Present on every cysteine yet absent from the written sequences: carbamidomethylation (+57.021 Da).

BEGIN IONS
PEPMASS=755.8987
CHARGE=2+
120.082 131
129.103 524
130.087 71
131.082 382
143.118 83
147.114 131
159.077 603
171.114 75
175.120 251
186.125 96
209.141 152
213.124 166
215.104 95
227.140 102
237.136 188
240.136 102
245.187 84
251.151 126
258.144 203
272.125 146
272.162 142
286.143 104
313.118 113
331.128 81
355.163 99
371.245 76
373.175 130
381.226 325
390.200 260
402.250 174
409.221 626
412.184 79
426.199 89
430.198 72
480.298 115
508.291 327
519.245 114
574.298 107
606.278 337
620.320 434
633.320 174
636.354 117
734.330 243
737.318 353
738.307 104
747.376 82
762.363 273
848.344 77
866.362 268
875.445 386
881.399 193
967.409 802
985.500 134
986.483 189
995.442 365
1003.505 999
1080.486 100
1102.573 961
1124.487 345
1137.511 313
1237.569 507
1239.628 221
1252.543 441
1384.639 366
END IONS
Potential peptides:
- SALHVQLEQCGLR (prob. 0.99)
Modifications: only the fixed ones
Elemental formula: C63H107N21O20S
Monoisotopic mass: 1509.7722 Da
Precursor error: +7.0 ppm
Bonds covered: 8 of 12
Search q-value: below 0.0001
Observed mass: 1509.783 Da
Order not shown by the fragments: S1-A2, Q9-L12
Fragment matches: 131.082 = a2, 143.118 = internal GL-CO, 159.077 = b2, 171.114 = internal GL, 175.120 = y1, 209.141 = internal HV-CO, 237.136 = internal HV, 251.151 = internal LH, 272.162 = b3, 373.175 = y6-NH3++, 381.226 = a4, 409.221 = b4, 480.298 = a5, 508.291 = b5, 620.320 = y10++, 633.320 = y5, 636.354 = b6, 762.363 = y6, 875.445 = y7, 985.500 = y8-H2O, 986.483 = y8-NH3, 1003.505 = y8, 1102.573 = y9, 1239.628 = y10

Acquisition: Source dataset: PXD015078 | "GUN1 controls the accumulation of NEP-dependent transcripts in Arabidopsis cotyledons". The sample under study is from Arabidopsis thaliana. Proteins were subjected to digestion with trypsin. The measurements were made on Q Exactive.